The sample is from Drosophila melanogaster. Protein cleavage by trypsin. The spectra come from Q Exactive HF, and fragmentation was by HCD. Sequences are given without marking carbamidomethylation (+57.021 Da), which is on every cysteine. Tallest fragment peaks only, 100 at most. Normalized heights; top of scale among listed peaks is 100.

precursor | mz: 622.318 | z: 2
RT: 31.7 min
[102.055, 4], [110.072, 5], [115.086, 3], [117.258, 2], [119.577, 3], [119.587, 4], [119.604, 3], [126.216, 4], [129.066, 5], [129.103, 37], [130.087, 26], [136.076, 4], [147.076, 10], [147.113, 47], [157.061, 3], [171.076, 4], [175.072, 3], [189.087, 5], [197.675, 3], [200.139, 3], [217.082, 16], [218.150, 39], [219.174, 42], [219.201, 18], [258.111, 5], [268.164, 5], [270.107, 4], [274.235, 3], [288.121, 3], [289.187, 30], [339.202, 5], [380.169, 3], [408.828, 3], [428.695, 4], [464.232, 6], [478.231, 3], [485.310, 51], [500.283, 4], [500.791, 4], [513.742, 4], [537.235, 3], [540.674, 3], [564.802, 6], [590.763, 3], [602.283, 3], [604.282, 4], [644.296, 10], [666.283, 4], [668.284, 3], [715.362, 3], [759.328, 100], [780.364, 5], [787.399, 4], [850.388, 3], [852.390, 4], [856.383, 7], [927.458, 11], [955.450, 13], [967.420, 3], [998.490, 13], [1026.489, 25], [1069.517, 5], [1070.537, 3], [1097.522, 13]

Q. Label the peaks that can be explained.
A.
147.113 y1 +K
218.150 y2 +A
289.187 y3 +A
485.310 y5 +PV
500.283 y10^2+
564.802 y11^2+ +E
644.296 b6
759.328 b7 +D
380.169 b7^2+
856.383 b8 +P
428.695 b8^2+
955.450 b9 +V
478.231 b9^2+
1026.489 b10 +A
513.742 b10^2+
1097.522 b11 +A
129.103 y1-18
130.087 y1-17
200.139 y2-18
217.082 a2
927.458 a9
998.490 a10
268.164 PVA internal
339.202 PVAA internal
102.055 imm. E

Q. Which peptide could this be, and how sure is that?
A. DESGRVDPVAAK [very strong]